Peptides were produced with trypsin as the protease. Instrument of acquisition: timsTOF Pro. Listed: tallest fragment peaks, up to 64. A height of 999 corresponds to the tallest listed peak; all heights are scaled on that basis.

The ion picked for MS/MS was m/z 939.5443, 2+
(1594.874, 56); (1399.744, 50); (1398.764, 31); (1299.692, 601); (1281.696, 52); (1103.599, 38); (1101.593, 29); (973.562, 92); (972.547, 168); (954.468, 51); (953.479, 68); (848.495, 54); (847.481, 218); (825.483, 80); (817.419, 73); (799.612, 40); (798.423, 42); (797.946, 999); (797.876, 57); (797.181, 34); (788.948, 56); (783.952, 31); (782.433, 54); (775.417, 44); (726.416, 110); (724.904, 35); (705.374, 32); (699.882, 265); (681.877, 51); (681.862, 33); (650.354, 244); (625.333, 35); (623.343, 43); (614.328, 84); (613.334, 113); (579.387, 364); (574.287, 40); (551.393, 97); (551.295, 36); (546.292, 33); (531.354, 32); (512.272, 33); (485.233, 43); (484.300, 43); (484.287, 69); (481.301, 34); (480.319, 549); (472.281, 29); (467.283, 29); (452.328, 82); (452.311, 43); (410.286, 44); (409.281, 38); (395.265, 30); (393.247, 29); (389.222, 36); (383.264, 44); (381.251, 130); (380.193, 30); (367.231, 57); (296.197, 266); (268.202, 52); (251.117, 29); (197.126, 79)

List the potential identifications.
LAVPVVPTEFVLEHLSK
Assignment confidence: 0.99

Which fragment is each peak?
[(296.197, "VPV internal"), (367.231, "AVPV internal"), (380.193, "LEH internal"), (381.251, "b4"), (393.247, "PVVP internal"), (395.265, "VPVV internal"), (480.319, "b5"), (484.287, "y4"), (551.295, "y9²⁺"), (551.393, "a6"), (574.287, "PTEFV internal"), (579.387, "b6"), (613.334, "y5"), (623.343, "PVVPTE internal"), (650.354, "y11²⁺"), (699.882, "y12²⁺"), (726.416, "y6"), (788.948, "y14-H2O²⁺"), (797.946, "y14²⁺"), (825.483, "y7"), (847.481, "y15²⁺"), (972.547, "y8"), (1101.593, "y9"), (1281.696, "y11-H2O"), (1299.692, "y11"), (1398.764, "y12"), (1594.874, "y14")]

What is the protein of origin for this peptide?
SUN domain-containing protein (EDS130_LOCUS14432, A0A814G6B3, Adineta ricciae), residues 518 to 534 (other genes whose proteins hold it: 9).

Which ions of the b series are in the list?
b4, b5 and b6.

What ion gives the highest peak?
Identity of m/z 797.946: y14²⁺ - the last 14 residues (PVVPTEFVLEHLSK), charge 2+.

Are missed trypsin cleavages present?
Zero missed sites.